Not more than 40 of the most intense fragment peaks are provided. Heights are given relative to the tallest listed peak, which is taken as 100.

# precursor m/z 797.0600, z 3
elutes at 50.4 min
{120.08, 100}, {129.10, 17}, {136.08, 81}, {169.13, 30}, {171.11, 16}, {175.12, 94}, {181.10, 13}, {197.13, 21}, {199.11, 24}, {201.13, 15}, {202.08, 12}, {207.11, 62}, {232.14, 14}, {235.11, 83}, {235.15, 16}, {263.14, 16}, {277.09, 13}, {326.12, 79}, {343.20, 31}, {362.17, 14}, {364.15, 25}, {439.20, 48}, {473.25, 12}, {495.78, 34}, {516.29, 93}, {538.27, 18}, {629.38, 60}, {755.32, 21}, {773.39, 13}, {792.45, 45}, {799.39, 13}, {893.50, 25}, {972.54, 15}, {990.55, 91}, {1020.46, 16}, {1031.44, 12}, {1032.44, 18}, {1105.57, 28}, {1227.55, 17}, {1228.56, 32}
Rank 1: VYNGQVM(ox)ETFVDPTYIGNIGR
Match probability: 90%
Modified residues: oxidation on M7
Molecular formula: C106H161N27O34S
Monoisotopic mass: 2388.1420 Da
Error: +6.8 ppm
Intensity explained: 57%
Taxon: Homo sapiens
Precursor neutral mass: 2388.158 Da
Order not shown by the fragments: V1-Y2, N3-V11, P13-T14, G17-I19
Annotation: F immonium = 120.08, y1 = 175.12, y5 = 516.29, y9 = 990.55, Y immonium = 136.08, y6 = 629.38, y7 = 792.45, y9 2+ = 495.78, y10 = 1105.57, internal PT = 199.11, a2 = 235.15, b9-H2O = 1020.46, b2 = 263.14, internal IG = 171.11, y9-H2O = 972.54, internal FVD = 362.17, y2 = 232.14, internal PT-H2O = 181.10, internal M(ox)E = 277.09

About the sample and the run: The sample was prepared from Homo sapiens. The peptide ions were fragmented by HCD.